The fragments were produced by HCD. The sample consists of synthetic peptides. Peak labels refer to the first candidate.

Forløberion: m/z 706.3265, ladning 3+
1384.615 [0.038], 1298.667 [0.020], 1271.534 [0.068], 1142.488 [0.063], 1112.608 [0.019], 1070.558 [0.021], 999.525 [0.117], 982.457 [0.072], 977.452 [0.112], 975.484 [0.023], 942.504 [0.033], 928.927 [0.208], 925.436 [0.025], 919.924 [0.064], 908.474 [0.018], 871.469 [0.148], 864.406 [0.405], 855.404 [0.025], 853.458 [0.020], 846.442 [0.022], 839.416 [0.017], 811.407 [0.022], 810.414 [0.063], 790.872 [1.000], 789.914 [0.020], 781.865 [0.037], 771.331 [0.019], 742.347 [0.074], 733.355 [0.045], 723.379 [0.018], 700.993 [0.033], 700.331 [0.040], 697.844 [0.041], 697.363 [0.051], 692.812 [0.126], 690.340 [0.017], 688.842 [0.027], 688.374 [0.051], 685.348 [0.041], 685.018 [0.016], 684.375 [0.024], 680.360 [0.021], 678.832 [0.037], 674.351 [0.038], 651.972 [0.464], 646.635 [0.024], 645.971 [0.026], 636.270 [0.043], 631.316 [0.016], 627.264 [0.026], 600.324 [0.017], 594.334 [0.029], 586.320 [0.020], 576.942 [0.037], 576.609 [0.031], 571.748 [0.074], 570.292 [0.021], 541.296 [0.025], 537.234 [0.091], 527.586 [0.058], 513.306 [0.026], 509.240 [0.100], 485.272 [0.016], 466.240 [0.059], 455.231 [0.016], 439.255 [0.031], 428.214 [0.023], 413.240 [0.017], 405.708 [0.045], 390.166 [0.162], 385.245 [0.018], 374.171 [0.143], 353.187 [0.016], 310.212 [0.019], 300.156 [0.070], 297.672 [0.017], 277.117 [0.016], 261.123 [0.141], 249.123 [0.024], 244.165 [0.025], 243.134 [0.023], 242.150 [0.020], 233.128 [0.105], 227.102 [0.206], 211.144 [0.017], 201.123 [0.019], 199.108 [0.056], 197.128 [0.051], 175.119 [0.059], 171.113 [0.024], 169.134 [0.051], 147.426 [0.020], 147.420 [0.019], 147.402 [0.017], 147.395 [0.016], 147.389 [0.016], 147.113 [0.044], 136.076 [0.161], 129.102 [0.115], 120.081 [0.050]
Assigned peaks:
790.87 y13(2+)
651.97 y16(3+)
864.41 y14(2+)
928.93 y15(2+)
227.10 int(PE)
390.17 b3
136.08 Y immonium
374.17 int(PEF)
261.12 b2
692.81 y11(2+)
977.45 y16(2+)
233.13 a2
509.24 a4
537.23 b4
571.75 y9(2+)
742.35 y12(2+)
982.46 y8
1271.53 y10
919.92 y15-H2O(2+)
810.41 y6
1142.49 y9
175.12 y1
466.24 y3
199.11 int(PE-CO)
197.13 int(PV)
169.13 int(PV-CO)
120.08 F immonium
733.36 b6
405.71 y6(2+)
636.27 y10(2+)
1384.62 y11
576.94 y14(3+)+i
781.87 y13-H2O(2+)
439.26 int(PVLE)
576.61 y14(3+)
594.33 y4
627.26 y10-H2O(2+)
925.44 y7
855.40 y14-H2O(2+)
249.12 int(EF-CO)
975.48 b8
243.13 int(LE)
846.44 b7
570.29 int(PEFPV)
310.21 int(PVL)
723.38 y5
297.67 y4(2+)
277.12 int(EF)
353.19 y5-H2O(2+)
Best candidate: YPEFPVLEC(cam)GDSEKYQR, confident
Mods: carbamidomethylation on C9; Mass error: +0.2 ppm; Share of listed intensity explained: 75%; Residues the ladder does not order: Y15-Q16